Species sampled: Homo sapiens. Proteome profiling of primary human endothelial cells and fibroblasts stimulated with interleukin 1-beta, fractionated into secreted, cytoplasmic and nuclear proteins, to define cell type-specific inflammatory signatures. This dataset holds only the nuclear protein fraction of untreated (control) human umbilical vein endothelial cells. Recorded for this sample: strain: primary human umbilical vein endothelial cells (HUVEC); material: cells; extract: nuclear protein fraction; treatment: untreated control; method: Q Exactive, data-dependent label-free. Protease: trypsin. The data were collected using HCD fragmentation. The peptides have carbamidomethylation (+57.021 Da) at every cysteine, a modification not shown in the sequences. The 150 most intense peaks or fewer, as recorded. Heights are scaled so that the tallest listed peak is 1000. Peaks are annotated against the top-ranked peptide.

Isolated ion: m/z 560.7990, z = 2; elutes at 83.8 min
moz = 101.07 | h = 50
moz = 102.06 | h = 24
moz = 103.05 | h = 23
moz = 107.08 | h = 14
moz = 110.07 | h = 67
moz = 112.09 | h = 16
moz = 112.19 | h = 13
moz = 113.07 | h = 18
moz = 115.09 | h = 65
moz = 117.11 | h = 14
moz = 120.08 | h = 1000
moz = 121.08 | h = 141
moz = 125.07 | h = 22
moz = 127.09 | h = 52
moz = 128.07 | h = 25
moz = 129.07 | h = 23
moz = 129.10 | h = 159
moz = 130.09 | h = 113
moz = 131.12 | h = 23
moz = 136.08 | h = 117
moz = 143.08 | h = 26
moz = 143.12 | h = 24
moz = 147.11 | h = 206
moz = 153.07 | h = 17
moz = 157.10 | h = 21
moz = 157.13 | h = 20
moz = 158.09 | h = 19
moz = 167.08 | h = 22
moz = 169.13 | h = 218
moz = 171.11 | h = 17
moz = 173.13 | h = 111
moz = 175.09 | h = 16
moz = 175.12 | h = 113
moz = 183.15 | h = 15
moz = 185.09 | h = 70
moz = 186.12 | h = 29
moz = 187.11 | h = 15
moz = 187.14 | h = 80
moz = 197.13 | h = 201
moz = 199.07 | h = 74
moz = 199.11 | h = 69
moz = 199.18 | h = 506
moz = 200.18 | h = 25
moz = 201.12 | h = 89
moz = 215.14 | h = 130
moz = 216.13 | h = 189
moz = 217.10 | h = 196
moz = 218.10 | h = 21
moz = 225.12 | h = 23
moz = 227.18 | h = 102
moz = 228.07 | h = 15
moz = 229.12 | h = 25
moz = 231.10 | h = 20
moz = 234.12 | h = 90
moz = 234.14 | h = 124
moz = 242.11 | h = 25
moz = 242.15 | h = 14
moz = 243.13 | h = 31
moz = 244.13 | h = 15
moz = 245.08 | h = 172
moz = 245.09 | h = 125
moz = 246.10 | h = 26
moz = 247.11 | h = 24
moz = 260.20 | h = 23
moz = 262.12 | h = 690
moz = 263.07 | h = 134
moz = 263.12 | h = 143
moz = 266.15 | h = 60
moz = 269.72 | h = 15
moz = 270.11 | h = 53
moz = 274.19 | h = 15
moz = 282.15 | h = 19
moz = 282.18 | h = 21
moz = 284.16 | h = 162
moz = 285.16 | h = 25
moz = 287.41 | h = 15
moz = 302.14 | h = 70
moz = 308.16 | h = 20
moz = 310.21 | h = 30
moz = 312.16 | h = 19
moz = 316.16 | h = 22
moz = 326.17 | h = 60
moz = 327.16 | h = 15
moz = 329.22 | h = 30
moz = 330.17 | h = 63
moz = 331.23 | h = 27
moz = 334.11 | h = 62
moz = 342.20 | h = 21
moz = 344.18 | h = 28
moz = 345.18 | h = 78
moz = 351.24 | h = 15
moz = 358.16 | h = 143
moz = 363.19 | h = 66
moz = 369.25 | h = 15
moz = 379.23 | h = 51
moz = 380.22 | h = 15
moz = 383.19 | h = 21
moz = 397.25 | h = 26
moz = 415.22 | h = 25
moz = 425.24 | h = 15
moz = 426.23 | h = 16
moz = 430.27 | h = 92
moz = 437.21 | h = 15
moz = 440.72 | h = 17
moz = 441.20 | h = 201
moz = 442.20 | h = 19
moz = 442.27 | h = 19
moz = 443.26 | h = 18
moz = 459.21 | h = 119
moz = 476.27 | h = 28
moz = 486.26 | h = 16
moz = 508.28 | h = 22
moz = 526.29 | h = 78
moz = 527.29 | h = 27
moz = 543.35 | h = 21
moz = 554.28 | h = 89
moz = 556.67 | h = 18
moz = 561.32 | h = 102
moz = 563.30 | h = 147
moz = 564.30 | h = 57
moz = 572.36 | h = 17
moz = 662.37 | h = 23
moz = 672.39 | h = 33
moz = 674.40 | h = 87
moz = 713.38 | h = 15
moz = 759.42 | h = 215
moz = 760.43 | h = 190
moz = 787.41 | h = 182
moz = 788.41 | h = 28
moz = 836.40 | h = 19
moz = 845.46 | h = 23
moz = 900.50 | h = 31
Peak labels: y1 +K 147.11; y2 +S 234.14; y3 +E 363.19; y4 +L 476.27; y5 +S 563.30; y6 +V 662.37; y7 +P 759.42; y7^2+ 380.22; b2 +FN 262.12; y1-18 129.10; y1-17 130.09; y2-18 216.13; y3-18 345.18; b2-17 245.09; a2 234.12; int PVS-18 266.15; int PVS 284.16; int SLE-18 312.16; int SLE 330.17; int PVSL 397.25; int PVSLE 526.29; imm(E) 102.06; imm(F) 120.08; imm(F) 13C 121.08; b2-17 13C 246.10; b2 13C 263.12; int PVS 13C 285.16; int PVSLE 13C 527.29; y5 13C 564.30; y7 13C 760.43
Candidates:
1) FNVPVSLESK at M+1: 0.55
2) FN[Deamidated]VPVSLESK: 0.35
The extra dalton could be deamidation or an isotope peak.
From protein: SAP domain-containing ribonucleoprotein (SARNP, P82979); Protein positions: 110-119; Precursor neutral mass: 1119.583 Da (M+1 peak)